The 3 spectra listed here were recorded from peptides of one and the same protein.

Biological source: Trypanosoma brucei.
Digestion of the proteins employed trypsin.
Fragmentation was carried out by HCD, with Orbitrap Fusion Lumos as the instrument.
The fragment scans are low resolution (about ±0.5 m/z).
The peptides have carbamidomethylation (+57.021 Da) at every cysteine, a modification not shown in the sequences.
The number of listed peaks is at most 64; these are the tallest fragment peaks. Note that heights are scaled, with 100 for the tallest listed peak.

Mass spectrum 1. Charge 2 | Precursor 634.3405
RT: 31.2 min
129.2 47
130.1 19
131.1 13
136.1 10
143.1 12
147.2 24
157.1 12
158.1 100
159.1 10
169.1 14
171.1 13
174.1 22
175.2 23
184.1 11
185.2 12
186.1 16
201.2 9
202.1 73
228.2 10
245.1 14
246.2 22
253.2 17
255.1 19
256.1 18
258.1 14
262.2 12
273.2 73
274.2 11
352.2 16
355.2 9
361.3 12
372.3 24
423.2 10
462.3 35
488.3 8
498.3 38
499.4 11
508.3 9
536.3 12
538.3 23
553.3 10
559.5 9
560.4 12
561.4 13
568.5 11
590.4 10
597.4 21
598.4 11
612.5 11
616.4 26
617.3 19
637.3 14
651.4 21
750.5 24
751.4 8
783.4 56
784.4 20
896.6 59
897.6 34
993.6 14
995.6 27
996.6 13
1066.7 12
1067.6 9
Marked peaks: 147.2: y1, 246.2: y2, 361.3: y3, 498.3: y4, 597.4: y5, 783.4: y7, 896.6: y8, 995.6: y9, 1066.7: y10, 202.1: b2, 273.2: b3, 372.3: b4, 129.2: y1-H2O, 184.1: b2-H2O, 185.2: b2-NH3, 255.1: b3-H2O, 355.2: b4-NH3, 174.1: a2, 245.1: a3, 499.4: y4+i, 784.4: y7+i, 897.6: y8+i, 996.6: y9+i, 1067.6: y10+i
Leading candidate: NSAVLGEVHDVK (prob. 99%)

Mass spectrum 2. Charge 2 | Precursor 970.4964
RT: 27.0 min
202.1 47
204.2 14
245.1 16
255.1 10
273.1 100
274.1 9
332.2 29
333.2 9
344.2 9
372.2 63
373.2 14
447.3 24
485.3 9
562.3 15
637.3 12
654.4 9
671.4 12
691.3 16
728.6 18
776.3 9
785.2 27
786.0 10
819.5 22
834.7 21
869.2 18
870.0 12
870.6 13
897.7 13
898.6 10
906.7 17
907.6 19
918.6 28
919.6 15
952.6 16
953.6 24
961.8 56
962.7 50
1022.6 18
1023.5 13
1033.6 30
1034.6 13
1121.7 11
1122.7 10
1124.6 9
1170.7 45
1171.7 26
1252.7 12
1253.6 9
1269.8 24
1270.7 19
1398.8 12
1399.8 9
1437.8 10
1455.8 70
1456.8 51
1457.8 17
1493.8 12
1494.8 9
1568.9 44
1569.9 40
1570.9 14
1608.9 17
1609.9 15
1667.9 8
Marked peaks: 204.2: y2, 332.2: y3, 447.3: y4, 562.3: y5, 691.3: y6, 819.5: y7, 918.6: y8, 1033.6: y9, 1170.7: y10, 1269.8: y11, 1398.8: y12, 1455.8: y13, 728.6: y13²⁺, 1568.9: y14, 785.2: y14²⁺, 1667.9: y15, 834.7: y15²⁺, 870.0: y16²⁺, 202.1: b2, 273.1: b3, 372.2: b4, 485.3: b5, 671.4: b7, 907.6: b9, 1022.6: b10, 1121.7: b11, 1493.8: b14, 1608.9: b15, 897.7: b17²⁺, 1252.7: y11-NH3, 1437.8: y13-H2O, 255.1: b3-H2O, 654.4: b7-NH3, 245.1: a3, 344.2: a4, 961.8: prec-H2O²⁺, 373.2: b4+i, 919.6: y8+i, 1023.5: b10+i, 1034.6: y9+i, 1122.7: b11+i, 1171.7: y10+i, 1253.6: y11-NH3+i, 1270.7: y11+i, 1399.8: y12+i, 1456.8: y13+i, 1494.8: b14+i, 1569.9: y14+i, 1609.9: b15+i
Leading candidate: NSAVLGEVHDVKEDDKGK (prob. 99%)

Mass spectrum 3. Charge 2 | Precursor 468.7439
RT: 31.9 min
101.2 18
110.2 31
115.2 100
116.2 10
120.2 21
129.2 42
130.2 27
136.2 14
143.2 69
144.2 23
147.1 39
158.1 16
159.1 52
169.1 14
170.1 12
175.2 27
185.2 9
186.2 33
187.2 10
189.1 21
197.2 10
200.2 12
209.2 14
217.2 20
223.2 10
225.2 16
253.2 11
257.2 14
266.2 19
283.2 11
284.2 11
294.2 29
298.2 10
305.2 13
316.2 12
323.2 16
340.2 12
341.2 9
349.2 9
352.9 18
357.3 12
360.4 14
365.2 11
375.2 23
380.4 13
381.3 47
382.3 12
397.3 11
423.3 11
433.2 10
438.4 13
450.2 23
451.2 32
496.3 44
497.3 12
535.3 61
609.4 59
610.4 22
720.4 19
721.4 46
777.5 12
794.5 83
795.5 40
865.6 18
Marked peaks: 147.1: y1, 294.2: y2, 381.3: y3, 496.3: y4, 609.4: y5, 305.2: y5²⁺, 794.5: y7, 865.6: y8, 433.2: y8²⁺, 143.2: b2, 200.2: b3, 129.2: y1-H2O, 720.4: y6-NH3, 777.5: y7-NH3, 423.3: b5-H2O, 115.2: a2, 120.2: Imm-F, 382.3: y3+i, 497.3: y4+i, 610.4: y5+i, 795.5: y7+i
Leading candidate: AAGQLDSFK (prob. 99%)

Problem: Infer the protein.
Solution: Uncharacterized protein (Tb08.10K10.250, Q57YT8).

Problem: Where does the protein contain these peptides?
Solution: NSAVLGEVHDVK (183-194), NSAVLGEVHDVKEDDKGK (183-200), AAGQLDSFK (379-387).

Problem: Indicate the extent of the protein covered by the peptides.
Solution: Coverage: 27 of 1007 residues, 3%.